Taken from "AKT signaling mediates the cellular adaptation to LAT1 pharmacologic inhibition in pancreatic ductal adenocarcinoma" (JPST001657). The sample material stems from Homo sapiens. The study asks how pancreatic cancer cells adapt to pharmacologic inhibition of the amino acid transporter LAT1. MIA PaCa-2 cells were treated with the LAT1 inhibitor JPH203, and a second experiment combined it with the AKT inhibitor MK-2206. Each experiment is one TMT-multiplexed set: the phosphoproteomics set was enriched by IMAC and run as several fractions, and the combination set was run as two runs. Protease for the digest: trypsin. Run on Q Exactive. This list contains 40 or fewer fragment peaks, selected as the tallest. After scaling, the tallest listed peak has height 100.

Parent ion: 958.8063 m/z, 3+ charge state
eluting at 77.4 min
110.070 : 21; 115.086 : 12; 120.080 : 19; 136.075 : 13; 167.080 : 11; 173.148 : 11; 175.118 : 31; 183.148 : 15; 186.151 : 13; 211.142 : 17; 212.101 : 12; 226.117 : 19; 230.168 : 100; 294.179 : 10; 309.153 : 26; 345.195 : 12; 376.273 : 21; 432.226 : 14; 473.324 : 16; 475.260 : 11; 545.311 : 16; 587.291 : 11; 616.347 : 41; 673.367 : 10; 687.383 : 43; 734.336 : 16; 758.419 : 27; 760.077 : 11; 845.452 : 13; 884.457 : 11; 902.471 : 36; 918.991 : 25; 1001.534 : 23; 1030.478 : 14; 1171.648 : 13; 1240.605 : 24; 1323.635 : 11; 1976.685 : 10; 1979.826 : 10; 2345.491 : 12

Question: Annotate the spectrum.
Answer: 175.12: y1 +R, 475.26: y4 +TQA, 1030.48: y9, 1240.61: y11 +PL, 345.20: b1 +[TMT6plex]-D, 432.23: b2 +S, 545.31: b3 +L, 616.35: b4 +A, 687.38: b5 +A, 758.42: b6 +A, 845.45: b7 +S, 902.47: b8 +G, 1001.53: b9 +V, 1171.65: b11 +LG, 1323.64: y12-H3PO4, 884.46: b8-H2O, 183.15: internal PL-CO, 211.14: internal PL, 212.10: internal GGP, 226.12: internal PQ, 230.17: intact tag

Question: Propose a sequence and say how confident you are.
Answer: [TMT6plex]-DSLAAASGVLGGPQT[Phospho]PLAPEEETQAR
Match probability: 99%

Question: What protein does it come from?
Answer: Choline/ethanolamine transporter FLVCR1 (FLVCR1, Q9Y5Y0), residues 55 to 80.

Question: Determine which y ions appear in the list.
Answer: y1, y4, y9 and y11.